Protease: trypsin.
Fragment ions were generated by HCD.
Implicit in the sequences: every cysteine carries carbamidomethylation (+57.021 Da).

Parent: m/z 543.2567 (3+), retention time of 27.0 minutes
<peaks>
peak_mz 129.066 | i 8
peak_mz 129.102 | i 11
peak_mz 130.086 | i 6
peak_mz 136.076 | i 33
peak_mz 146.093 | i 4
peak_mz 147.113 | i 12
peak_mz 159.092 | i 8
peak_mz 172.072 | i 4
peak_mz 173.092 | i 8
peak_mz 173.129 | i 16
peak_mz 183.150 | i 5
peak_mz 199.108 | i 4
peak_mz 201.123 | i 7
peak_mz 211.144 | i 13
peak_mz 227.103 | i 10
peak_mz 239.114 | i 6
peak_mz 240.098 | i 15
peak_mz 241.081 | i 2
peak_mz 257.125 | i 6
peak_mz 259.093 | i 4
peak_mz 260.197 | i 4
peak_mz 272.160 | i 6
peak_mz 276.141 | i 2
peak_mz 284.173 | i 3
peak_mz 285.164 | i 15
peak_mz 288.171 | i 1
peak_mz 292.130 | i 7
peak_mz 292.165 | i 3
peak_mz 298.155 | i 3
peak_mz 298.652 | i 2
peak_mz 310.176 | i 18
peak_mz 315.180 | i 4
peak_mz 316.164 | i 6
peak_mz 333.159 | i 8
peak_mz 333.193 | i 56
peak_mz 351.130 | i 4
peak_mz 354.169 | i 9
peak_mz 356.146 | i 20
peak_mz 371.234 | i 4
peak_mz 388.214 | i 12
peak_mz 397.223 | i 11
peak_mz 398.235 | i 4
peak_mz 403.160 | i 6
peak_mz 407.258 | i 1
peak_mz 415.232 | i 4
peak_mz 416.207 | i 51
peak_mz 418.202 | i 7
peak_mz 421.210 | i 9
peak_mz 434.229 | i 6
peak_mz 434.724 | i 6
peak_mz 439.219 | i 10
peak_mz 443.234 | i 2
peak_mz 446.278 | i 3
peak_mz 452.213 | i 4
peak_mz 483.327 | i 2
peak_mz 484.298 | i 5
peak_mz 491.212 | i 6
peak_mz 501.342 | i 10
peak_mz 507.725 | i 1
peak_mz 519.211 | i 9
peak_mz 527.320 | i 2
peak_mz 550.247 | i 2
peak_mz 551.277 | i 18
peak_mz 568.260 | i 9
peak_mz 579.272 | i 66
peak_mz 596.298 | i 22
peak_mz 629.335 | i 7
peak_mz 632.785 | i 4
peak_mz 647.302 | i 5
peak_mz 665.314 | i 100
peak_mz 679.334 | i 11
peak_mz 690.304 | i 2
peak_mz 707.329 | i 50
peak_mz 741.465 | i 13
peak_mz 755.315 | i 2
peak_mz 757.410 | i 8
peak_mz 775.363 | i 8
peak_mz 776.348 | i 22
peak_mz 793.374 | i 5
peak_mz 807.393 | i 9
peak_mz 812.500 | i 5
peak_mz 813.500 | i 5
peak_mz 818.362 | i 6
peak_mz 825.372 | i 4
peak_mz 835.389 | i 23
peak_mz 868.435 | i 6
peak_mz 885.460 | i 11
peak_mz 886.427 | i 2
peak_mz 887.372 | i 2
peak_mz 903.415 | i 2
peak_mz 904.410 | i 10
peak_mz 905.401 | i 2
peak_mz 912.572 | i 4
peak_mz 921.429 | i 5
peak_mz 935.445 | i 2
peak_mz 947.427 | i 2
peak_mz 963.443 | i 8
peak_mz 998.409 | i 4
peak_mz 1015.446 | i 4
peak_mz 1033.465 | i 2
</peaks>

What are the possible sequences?
RQMYQQQPEEYK
P(correct): 99%

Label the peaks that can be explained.
129.102 y1-H2O, 130.086 y1-NH3, 136.076 Y immonium, 147.113 y1, 199.108 internal-PE-CO, 227.103 internal-PE, 241.081 internal-EE-H2O, 257.125 internal-QQ, 259.093 internal-EE, 285.164 b2, 292.130 internal-YQ, 292.165 y2-H2O, 310.176 y2, 333.159 y5 2+, 354.169 b5 2+, 356.146 internal-PEE, 388.214 a3, 416.207 b3, 418.202 b6 2+, 421.210 y3-H2O, 439.219 y3, 452.213 y7-H2O 2+, 519.211 internal-PEEY, 550.247 y4-H2O, 551.277 a4, 568.260 y4, 579.272 b4, 647.302 y5-H2O, 665.314 y5, 679.334 a5, 690.304 b5-NH3, 707.329 b5, 775.363 y6-H2O, 776.348 y6-NH3, 793.374 y6, 807.393 a6, 818.362 b6-NH3, 835.389 b6, 903.415 y7-H2O, 904.410 y7-NH3, 921.429 y7, 935.445 a7, 963.443 b7

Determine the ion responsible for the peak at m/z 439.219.
Peak at m/z 439.219, assigned y3: the last 3 residues (EYK), charge 1+.